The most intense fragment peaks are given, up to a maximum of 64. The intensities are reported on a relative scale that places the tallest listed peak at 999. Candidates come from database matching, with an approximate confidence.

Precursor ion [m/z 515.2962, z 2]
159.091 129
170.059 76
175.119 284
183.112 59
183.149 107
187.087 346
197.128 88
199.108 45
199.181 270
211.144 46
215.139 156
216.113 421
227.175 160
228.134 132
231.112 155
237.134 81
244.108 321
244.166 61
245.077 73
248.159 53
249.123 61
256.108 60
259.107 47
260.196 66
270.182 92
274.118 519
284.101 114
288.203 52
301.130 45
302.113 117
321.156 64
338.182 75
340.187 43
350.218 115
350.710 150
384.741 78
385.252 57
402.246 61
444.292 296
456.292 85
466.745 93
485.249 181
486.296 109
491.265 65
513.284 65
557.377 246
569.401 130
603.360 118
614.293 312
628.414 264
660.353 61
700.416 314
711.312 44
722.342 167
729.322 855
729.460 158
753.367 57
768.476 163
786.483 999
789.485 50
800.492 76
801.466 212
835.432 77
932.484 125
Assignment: GWGTALGVIR, 0.99
Modifications: none
Calculated monoisotopic mass: 1028.5767 Da
Precursor mass error: +1.1 ppm
Explained intensity: 35%
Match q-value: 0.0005
Neutral mass: 1028.578 Da
Specificity: one end was not made by the enzyme
Fragment annotation:
imm. W: 159.091
y1: 175.119
a2: 216.113
b2: 244.108
int LGV: 270.182
y2: 288.203
b3: 301.130
y8-18^2: 384.741
y4: 444.292
y5: 557.377
y6: 628.414
y7: 729.460
y8-18: 768.476
y8: 786.483

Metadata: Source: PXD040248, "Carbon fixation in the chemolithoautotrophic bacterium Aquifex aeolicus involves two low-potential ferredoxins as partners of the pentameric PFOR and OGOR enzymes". The sample comes from Aquifex aeolicus. Recorded for this sample: strain: VF5; material: cells; medium: SME mineral medium with thiosulfate under H2/CO2; time: late exponential phase; extract: total protein extract (5% SDS), S-Trap digestion. The peptides result from digestion with trypsin. Note that the data were acquired on Q Exactive with HCD fragmentation.